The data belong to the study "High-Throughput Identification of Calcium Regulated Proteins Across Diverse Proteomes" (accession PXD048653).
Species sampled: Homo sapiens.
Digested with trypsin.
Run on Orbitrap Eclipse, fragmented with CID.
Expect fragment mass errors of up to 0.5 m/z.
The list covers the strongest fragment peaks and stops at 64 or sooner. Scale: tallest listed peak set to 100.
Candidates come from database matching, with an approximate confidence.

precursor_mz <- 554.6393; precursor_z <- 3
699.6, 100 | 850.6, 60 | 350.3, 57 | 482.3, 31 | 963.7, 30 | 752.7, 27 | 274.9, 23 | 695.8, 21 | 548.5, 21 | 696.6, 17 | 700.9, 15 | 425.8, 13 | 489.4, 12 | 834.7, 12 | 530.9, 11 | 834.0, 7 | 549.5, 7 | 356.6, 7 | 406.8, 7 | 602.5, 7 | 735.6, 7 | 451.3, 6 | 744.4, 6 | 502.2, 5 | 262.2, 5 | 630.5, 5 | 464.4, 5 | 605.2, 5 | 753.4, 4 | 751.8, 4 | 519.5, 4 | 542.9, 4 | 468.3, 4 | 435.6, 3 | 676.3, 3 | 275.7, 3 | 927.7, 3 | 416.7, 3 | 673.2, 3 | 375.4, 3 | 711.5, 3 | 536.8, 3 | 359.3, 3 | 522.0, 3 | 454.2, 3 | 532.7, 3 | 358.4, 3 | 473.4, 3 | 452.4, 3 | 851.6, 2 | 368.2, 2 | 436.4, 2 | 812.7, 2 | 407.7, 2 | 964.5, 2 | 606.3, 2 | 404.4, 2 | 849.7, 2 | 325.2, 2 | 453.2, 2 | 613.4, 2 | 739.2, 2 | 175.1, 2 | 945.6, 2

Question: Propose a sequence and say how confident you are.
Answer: (tmtpro)-VDSEDLPLNISR, probability 85% or (tmtpro)-VDSEDIPLNLSR, probability 15%
The sequence fits with Ile and with Leu.

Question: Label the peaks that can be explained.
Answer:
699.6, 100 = y6 | 850.6, 60 = b5 | 350.3, 57 = y6(2+) | 482.3, 31 = b6(2+) | 963.7, 30 = b6 | 752.7, 27 = unassigned | 274.9, 23 = unassigned | 695.8, 21 = unassigned | 548.5, 21 = unassigned | 696.6, 17 = unassigned | 700.9, 15 = b10(2+) | 425.8, 13 = b5(2+) | 489.4, 12 = y4 | 834.7, 12 = unassigned | 530.9, 11 = b7(2+) | 834.0, 7 = unassigned | 549.5, 7 = unassigned | 356.6, 7 = unassigned | 406.8, 7 = y7(2+) | 602.5, 7 = y5 | 735.6, 7 = b4 | 451.3, 6 = unassigned | 744.4, 6 = unassigned | 502.2, 5 = unassigned | 262.2, 5 = y2 | 630.5, 5 = unassigned | 464.4, 5 = y8(2+) | 605.2, 5 = unassigned | 753.4, 4 = unassigned | 751.8, 4 = unassigned | 519.5, 4 = b2 | 542.9, 4 = unassigned | 468.3, 4 = unassigned | 435.6, 3 = unassigned | 676.3, 3 = unassigned | 275.7, 3 = unassigned | 927.7, 3 = y8 | 416.7, 3 = unassigned | 673.2, 3 = unassigned | 375.4, 3 = y3 | 711.5, 3 = unassigned | 536.8, 3 = unassigned | 359.3, 3 = unassigned | 522.0, 3 = unassigned | 454.2, 3 = unassigned | 532.7, 3 = unassigned | 358.4, 3 = unassigned | 473.4, 3 = b6-H2O(2+) | 452.4, 3 = unassigned | 851.6, 2 = b5 M+1 | 368.2, 2 = unassigned | 436.4, 2 = unassigned | 812.7, 2 = y7 | 407.7, 2 = unassigned | 964.5, 2 = b6 M+1 | 606.3, 2 = unassigned | 404.4, 2 = b1 | 849.7, 2 = unassigned | 325.2, 2 = unassigned | 453.2, 2 = unassigned | 613.4, 2 = unassigned | 739.2, 2 = unassigned | 175.1, 2 = unassigned | 945.6, 2 = unassigned

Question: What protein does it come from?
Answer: Heat shock protein HSP 90-alpha (HSP90AA1, P07900), residues 389 to 400; number of other genes with the same peptide: 3.